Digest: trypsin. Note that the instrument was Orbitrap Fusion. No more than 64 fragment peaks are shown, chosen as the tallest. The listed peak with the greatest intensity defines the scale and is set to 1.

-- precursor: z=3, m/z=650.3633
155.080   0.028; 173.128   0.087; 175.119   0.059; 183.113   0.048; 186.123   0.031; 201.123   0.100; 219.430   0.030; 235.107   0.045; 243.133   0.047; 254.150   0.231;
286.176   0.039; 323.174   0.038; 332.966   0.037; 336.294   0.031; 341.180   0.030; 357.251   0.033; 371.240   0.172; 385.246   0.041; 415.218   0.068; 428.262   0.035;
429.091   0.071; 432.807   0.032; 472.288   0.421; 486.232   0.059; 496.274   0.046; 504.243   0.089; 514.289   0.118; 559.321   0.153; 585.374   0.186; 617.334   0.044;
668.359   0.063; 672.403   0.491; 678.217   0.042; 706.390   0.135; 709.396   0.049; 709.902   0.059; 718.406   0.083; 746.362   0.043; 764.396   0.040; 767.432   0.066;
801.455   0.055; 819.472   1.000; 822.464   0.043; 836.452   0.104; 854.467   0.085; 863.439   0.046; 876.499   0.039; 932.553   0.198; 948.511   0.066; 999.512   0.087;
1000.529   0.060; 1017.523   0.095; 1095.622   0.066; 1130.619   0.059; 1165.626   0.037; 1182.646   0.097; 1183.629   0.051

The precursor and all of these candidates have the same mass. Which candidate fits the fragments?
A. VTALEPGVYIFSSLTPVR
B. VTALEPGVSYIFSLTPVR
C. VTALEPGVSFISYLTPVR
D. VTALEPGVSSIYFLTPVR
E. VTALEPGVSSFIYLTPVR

The answer is B, VTALEPGVSYIFSLTPVR.

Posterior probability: 99%
Assignments: 155.080 int. PG, 173.128 a2, 175.119 y1, 183.113 b2-H2O, 186.123 y3^2+, 201.123 b2, 235.107 int. FS, 243.133 int. LE, 254.150 b3-H2O, 286.176 int. TAL, 341.180 int. PGVS, 357.251 a4, 371.240 y3, 385.246 b4, 415.218 int. TALE, 472.288 y4, 496.274 b5-H2O, 504.243 int. PGVSY, 514.289 b5, 585.374 y5, 617.334 int. PGVSYI, 668.359 b7, 672.403 y6, 709.396 y13-H2O^2+, 709.902 y13-H2O^2+ isotope, 718.406 y13^2+, 767.432 b8, 801.455 y7-H2O, 819.472 y7, 836.452 b9-H2O, 854.467 b9, 932.553 y8, 999.512 b10-H2O, 1017.523 b10, 1095.622 y9, 1130.619 b11, 1165.626 y10-NH3, 1182.646 y10